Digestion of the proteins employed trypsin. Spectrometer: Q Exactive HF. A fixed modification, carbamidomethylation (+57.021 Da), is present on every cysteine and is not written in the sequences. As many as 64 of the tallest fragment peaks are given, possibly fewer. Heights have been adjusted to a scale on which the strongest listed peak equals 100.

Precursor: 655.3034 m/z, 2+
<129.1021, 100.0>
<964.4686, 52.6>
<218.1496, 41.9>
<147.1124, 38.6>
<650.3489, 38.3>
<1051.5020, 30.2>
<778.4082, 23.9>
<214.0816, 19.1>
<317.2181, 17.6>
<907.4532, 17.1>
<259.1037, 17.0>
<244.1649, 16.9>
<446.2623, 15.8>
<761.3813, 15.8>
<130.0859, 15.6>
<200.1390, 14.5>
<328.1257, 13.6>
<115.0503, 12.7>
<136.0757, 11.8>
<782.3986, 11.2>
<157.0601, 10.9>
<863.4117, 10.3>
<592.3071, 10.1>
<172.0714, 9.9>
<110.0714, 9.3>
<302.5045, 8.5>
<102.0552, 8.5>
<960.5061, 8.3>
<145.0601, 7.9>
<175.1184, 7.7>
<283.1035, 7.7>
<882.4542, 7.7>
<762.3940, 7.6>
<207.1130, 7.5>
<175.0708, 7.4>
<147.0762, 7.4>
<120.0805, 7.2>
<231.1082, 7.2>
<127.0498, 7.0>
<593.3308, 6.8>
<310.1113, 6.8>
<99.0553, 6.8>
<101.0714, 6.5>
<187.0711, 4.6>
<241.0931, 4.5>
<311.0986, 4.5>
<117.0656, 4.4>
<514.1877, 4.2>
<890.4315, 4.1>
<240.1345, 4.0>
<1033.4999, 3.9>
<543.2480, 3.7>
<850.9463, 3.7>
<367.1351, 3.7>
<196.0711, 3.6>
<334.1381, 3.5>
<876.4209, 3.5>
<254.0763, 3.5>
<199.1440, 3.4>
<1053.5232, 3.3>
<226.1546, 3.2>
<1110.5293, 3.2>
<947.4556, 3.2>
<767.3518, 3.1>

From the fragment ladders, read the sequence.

For precursor m/z 655.3034 and charge 2+: neutral mass 1308.592 Da.

y series, C-terminal residue first, counted from water plus a proton (19.018):
y1 147.1124: +128.0946 = K
y2 218.1496: +71.0372 = A
y3 317.2181: +99.0685 = V
y4 446.2623: +129.0442 = E
y5 593.3308: +147.0685 = F
y6 650.3489: +57.0181 = G
y7 778.4082: +128.0593 = Q
y8 907.4532: +129.0450 = E
y9 964.4686: +57.0154 = G
y10 1051.5020: +87.0334 = S
Between the last y ion and the whole peptide (MH+): 258.10 = perhaps E + E

b series read N-terminus first; origin at a proton (1.007):
b ion 115.0503: +114.0430 = perhaps N, or G + G
b ion 172.0714: +57.0211 = G
b ion 259.1037: +87.0323 = S

That gives {114.0430}GSSGEQGFEVAK; these steps do not settle the rest.

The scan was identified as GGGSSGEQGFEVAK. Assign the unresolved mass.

GG accounts for the 114.0430 gap (calc. 114.043).
Its calculated mass is 1308.595 Da, and the precursor gives 1308.592.

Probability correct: 0.99
Ion assignments:
129.10 → y1-H2O
964.47 → y9
218.15 → y2
147.11 → y1
650.35 → y6
1051.50 → y10
778.41 → y7
317.22 → y3
907.45 → y8
259.10 → b4
446.26 → y4
761.38 → y7-NH3
130.09 → y1-NH3
200.14 → y2-H2O
328.13 → b5-H2O
115.05 → b2
157.06 → internal SS-H2O
172.07 → b3
102.06 → immonium E
145.06 → internal GS
175.07 → internal SS
147.08 → internal SS-CO
120.08 → immonium F
231.11 → a4
127.05 → internal GS-H2O
593.33 → y5
101.07 → immonium Q
187.07 → internal GE
241.09 → b4-H2O
117.07 → internal GS-CO
514.19 → b7-H2O
890.43 → y8-NH3
1033.50 → y10-H2O
334.14 → internal GFE
947.46 → y9-NH3